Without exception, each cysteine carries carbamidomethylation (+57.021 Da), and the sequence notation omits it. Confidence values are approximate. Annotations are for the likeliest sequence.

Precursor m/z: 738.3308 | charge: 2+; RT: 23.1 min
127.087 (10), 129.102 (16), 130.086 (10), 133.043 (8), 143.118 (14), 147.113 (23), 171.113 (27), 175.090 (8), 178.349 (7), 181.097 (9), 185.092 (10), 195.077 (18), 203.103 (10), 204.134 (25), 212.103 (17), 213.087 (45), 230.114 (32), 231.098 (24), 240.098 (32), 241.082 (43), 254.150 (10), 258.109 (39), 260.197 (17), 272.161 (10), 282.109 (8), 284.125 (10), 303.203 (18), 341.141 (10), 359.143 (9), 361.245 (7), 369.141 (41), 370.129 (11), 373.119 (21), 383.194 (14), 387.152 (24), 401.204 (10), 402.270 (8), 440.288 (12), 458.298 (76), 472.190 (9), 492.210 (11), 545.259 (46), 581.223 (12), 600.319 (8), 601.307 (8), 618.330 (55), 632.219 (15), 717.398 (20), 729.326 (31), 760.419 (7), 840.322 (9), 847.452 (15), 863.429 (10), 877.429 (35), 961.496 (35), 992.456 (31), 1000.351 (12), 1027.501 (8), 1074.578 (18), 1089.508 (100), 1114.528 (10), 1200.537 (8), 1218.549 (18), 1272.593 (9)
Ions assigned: 147.113 -> y1+, 260.197 -> y2+, 361.245 -> y3+, 458.298 -> y4+, 618.330 -> y5+, 717.398 -> y6+, 877.429 -> y7+, 992.456 -> y8+, 1089.508 -> y9+, 545.259 -> y9++, 1218.549 -> y10+, 258.109 -> b2+, 387.152 -> b3+, 129.102 -> y1-H2O+, 130.086 -> y1-NH3+, 440.288 -> y4-H2O+, 600.319 -> y5-H2O+, 601.307 -> y5-NH3+, 1200.537 -> y10-H2O+, 240.098 -> b2-H2O+, 241.082 -> b2-NH3+, 369.141 -> b3-H2O+, 370.129 -> b3-NH3+, 581.223 -> b5-H2O+, 840.322 -> b7-H2O+, 1000.351 -> b8-H2O+, 230.114 -> a2+, 729.326 -> precursor-H2O++, 185.092 -> internal-PD-CO, 213.087 -> internal-PD, 373.119 -> internal-PDC, 472.190 -> internal-PDCV, 632.219 -> internal-PDCVC, 133.043 -> imm(C(cam))
Candidate sequences: {"QEEPDCVCPTLK": "99%"}
Modifications: only the fixed ones
Molecular formula: C60H98N16O23S2
Explained intensity: 69%
Bonds covered: 10 of 11
Measured neutral mass: 1474.647 Da
Order not fixed by the main ion series: Q1-E2

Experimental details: Sample from Arabidopsis thaliana. enzyme=trypsin. Precursors were fragmented using HCD; instrument: Orbitrap Fusion Lumos.